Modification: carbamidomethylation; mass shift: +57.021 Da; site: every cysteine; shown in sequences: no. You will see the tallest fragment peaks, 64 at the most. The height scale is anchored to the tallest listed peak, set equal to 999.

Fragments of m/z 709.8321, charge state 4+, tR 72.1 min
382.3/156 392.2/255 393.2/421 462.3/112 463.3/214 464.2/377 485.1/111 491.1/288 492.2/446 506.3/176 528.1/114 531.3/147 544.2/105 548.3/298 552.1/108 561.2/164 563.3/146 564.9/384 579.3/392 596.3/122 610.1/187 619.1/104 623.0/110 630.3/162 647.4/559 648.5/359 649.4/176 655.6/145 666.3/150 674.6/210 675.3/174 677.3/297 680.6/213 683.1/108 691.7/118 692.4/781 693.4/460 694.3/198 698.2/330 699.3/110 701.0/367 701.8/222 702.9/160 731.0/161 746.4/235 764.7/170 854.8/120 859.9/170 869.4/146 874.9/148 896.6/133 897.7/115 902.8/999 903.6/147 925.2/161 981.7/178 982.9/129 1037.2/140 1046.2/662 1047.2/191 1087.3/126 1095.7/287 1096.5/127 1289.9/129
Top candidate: KGVWGSVCDDNWGEKEDQVVCKQL
Reliability: 90%
Modifications: only the fixed ones
Chemical formula: C121H186N34O41S2
Explained intensity: 26%
From protein: CD5 antigen-like (CD5L, O43866)
Location: 262-285
Taxon: Homo sapiens
Measured neutral mass: 2835.299 Da
Peak annotations:
- 528.1: b5
- 531.3: y4-NH3
- 548.3: y4
- 610.1: b11^2
- 630.3: y5-NH3
- 647.4: y5
- 746.4: y6
- 859.9: b15^2 or b22^3
- 902.8: b23^3
- 1046.2: b18^2
- 1095.7: b19^2

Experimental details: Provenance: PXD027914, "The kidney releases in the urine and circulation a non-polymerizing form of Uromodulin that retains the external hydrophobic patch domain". The sample analysed here came from Homo sapiens. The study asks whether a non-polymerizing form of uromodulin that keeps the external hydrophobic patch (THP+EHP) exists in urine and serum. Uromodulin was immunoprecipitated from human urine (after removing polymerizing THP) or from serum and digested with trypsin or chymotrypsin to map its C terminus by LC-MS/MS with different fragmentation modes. Recorded for this sample: method: Orbitrap Fusion Lumos, chymotrypsin digest, CID. Peptides were generated by digestion with chymotrypsin. MS2 fragmentation method: CID. MS2 resolution: low (0.5 m/z tolerance).